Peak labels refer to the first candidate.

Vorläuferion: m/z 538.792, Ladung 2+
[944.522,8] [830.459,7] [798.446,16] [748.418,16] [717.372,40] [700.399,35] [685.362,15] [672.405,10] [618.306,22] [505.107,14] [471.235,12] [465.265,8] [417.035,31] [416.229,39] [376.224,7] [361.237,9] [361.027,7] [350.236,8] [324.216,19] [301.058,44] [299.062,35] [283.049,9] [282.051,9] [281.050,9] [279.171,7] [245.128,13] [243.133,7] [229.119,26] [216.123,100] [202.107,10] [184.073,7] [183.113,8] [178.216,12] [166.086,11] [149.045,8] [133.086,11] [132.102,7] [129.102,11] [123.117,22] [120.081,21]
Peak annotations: b4 471.235; b5 +F 618.306; b6 +V 717.372; b7 +I 830.459; y2-H2O 229.119; imm F 120.081
Top hit: SHFVFVIEV
Probability: 98%
Other candidates: none
Molecular formula: C53H77N11O13; Calculated monoisotopic mass: 1075.5702 Da; Explained intensity: 18%; Backbone bonds with an ion: 4 of 8; Organism: Homo sapiens; Measured neutral mass: 1075.569 Da

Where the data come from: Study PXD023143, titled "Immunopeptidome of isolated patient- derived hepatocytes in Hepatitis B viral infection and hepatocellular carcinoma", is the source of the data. organism=Homo sapiens. The sample: extract: HLA-I bound peptides (immunoprecipitation). Measurement was carried out with no protease digestion. Fragment spectra were generated by HCD and measured on Orbitrap Fusion Lumos.